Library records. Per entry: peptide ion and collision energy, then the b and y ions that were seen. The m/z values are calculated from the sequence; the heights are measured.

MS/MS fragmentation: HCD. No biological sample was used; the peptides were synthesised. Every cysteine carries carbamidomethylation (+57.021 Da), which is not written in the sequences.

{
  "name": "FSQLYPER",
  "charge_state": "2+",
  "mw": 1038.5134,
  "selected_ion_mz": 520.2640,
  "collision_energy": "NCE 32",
  "peak_mz": [175.119,235.108,282.642,304.162,363.166,401.214,403.214,476.250,564.278,677.362,805.420,892.452],
  "int": [22,13,5,3,15,88,1,5,100,92,39,37],
  "ann": ["y1+","b2+","y4++","y2+","b3+","y3+","y6++","b4+","y4+","y5+","y6+","y7+"]
}

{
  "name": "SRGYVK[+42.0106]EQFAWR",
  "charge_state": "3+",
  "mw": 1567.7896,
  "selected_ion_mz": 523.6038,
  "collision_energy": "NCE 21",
  "peak_mz": [175.119,244.140,282.150,290.156,354.185,361.198,367.203,418.706,431.725,432.235,464.225,495.754,503.759,553.293,563.294,569.288,579.304,604.807,697.846,707.362,733.399,836.405,862.442,990.500,1006.510,1208.606],
  "int": [12,2,3,8,14,26,82,7,55,72,14,48,23,4,55,31,100,12,4,65,41,61,26,14,6,1],
  "ann": ["y1+","b2+","b5++","y4++","y5++","y2+","b6++","y6++","b7++","y3+","b4+","b8++","y7++","y8++","b5+","b9++","y4+","b10++","b11++","y5+","b6+","y6+","b7+","b8+","y7+","b10+"]
}

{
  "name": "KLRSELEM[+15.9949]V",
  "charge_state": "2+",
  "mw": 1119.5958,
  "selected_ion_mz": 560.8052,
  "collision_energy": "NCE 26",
  "peak_mz": [118.086,265.122,364.227,394.164,398.287,428.748,502.266,507.248,614.362,727.446,856.489,879.424,992.508,1003.524],
  "int": [2,36,3,4,3,17,100,3,9,20,56,6,10,7],
  "ann": ["y1+","y2+","b6++","y3+","b3+","b7++","b8++","y4+","b5+","b6+","b7+","y7+","y8+","b8+"]
}

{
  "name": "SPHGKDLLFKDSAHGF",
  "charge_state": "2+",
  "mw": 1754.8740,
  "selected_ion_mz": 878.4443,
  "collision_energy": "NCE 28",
  "peak_mz": [322.151,360.167,518.236,622.294,633.263,717.872,735.378,761.358,767.394,786.402,795.905,834.928,848.462,908.426,995.531,1021.510,1134.594,1238.653,1249.621,1377.716,1396.722,1434.738],
  "int": [7,15,7,4,5,4,4,5,13,100,5,4,5,7,2,4,4,2,5,4,4,7],
  "ann": ["b3+","y3+","y5+","b6+","y6+","y13++","b7+","y7+","b14++","y14++","b15++","y15++","b8+","y8+","b9+","y9+","y10+","b11+","y11+","y12+","b13+","y13+"]
}

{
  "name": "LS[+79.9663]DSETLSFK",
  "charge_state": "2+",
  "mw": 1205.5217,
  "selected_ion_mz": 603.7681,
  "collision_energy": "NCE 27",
  "peak_mz": [147.113,281.090,294.181,381.213,396.117,406.213,494.297,595.345,724.388,811.420,926.447,1093.445],
  "int": [38,35,32,94,6,4,36,93,48,100,92,71],
  "ann": ["y1+","b2+","y2+","y3+","b3+","y7++","y4+","y5+","y6+","y7+","y8+","y9+"]
}

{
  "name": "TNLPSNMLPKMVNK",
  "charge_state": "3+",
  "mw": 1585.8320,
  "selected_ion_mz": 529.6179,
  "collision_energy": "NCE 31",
  "peak_mz": [147.113,216.098,261.156,329.182,358.710,360.224,415.252,491.265,537.794,581.310,619.360,629.836,686.378,716.412,758.350,829.496,960.537,1074.580,1161.612],
  "int": [8,96,10,9,3,4,1,4,6,20,3,100,22,40,1,9,4,4,6],
  "ann": ["y1+","b2+","y2+","b3+","y6++","y3+","y7++","y4+","y9++","y10++","y5+","y11++","y12++","y6+","b7+","y7+","y8+","y9+","y10+"]
}